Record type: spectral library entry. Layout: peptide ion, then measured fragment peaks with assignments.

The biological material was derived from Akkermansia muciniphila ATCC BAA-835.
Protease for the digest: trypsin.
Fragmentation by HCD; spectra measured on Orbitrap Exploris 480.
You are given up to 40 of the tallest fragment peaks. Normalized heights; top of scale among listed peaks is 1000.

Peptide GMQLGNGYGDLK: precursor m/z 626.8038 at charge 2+
	101.071 [538] imm Q
	113.071 [334]
	129.102 [447] y1-H2O
	130.087 [45] y1-NH3
	147.113 [108] y1
	161.074 [338] a2
	189.069 [243] b2
	197.129 [77]
	206.096 [49]
	214.155 [69]
	260.197 [233] y2
	292.167 [48]
	317.128 [472] b3
	430.210 [44] b4
	432.245 [215] y4
	453.207 [70]
	480.262 [93]
	480.762 [206]
	523.767 [245] y10-H2O^2
	562.291 [45]
	571.253 [43]
	595.305 [76] y5
	652.330 [251] y6
	659.279 [43]
	660.264 [53]
	677.286 [53]
	766.371 [175] y7
	776.430 [52]
	787.336 [72]
	805.380 [53] y8-H2O
	806.368 [112] y8-NH3
	823.395 [1000] y8
	862.472 [67]
	936.479 [557] y9
	958.517 [88]
	959.515 [285]
	960.516 [548]
	1047.511 [194] y10-NH3
	1064.542 [77] y10
	1123.572 [93]
Probability: 99%

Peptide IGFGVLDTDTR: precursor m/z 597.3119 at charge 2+
	120.081 [348] imm F
	129.102 [70]
	171.113 [76] b2
	171.149 [237]
	199.144 [150]
	205.097 [55]
	262.118 [47] GFG internal
	270.181 [43] GVL internal
	276.167 [240] y2
	315.204 [40]
	333.192 [59]
	361.187 [59] GFGV internal
	375.203 [44] b4
	441.730 [48]
	446.277 [64]
	491.262 [76]
	492.241 [110] y4
	535.615 [68]
	607.267 [184] y5
	712.344 [43]
	720.352 [402] y6
	782.380 [148]
	783.383 [243]
	819.424 [72] y7
	854.455 [74]
	866.476 [87]
	867.475 [229]
	876.443 [307] y8
	881.447 [104]
	882.450 [261]
	953.522 [53]
	980.518 [272]
	981.519 [1000]
	995.534 [73]
	1023.515 [67] y9
	1051.596 [78]
	1052.593 [611]
	1079.590 [79]
	1080.577 [804]
	1094.604 [92]
Probability: 99%